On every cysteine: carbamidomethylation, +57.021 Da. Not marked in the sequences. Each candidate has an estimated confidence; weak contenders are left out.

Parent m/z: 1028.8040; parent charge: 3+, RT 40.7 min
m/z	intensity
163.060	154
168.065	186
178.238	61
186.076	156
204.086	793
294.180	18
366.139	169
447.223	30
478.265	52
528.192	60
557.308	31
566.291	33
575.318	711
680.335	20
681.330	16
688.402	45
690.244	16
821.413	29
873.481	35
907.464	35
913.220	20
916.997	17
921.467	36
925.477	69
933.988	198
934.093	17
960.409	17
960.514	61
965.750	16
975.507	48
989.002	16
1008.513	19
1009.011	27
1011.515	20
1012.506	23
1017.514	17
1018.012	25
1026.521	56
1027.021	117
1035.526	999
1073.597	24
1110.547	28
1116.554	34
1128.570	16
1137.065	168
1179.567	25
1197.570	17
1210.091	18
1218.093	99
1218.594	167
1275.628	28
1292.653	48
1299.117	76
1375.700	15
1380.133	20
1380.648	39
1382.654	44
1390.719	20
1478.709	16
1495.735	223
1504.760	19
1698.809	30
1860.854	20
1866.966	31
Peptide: LDLSHNN(HexNAc2Hex5)LSGQIPPSFK picked at isotope +1
Confidence: 90%
Other possibilities: none
Chemical formula: C129H207N25O61 | Monoisotopic mass: 3082.3864 Da | Bond coverage: 9 of 16
Assignments: 1035.526 [Y1^2+] | 204.086 [ox HexNAc] | 575.318 [y5] | 933.988 [Y0^2+] | 168.065 [ox HexNAc-2H2O] | 366.139 [ox HexHexNAc] | 1137.065 [Y2^2+] | 1218.594 [Y3^2+ 13C] | 186.076 [ox HexNAc-H2O] | 1218.093 [Y3^2+] | 1299.117 [Y4^2+] | 960.514 [y9] | 528.192 [ox Hex2HexNAc] | 478.265 [y4] | 1292.653 [b12] | 688.402 [y6] | 873.481 [y8] | 907.464 [b8] | 566.291 [b5] | 1866.966 [Y0] | 557.308 [y5-H2O] | 1275.628 [b12-NH3] | 1179.567 [b11] | 1073.597 [y10] | 1380.133 [Y5^2+] | 680.335 [b6] | 294.180 [y2]

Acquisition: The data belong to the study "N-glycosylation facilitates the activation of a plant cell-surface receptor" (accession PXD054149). The sample material stems from Arabidopsis thaliana. The study investigates how N-glycosylation of the plant receptor kinase MIK2 promotes recognition of SCOOP peptides and co-receptor BAK1 binding. MIK2-HA was immunopurified from transgenic Arabidopsis seedlings and its N-glycosylation sites were mapped by LC-MS/MS; a single run is provided. Digestion protease: trypsin. Instrument used: Orbitrap Fusion Lumos. Fragmentation used: HCD.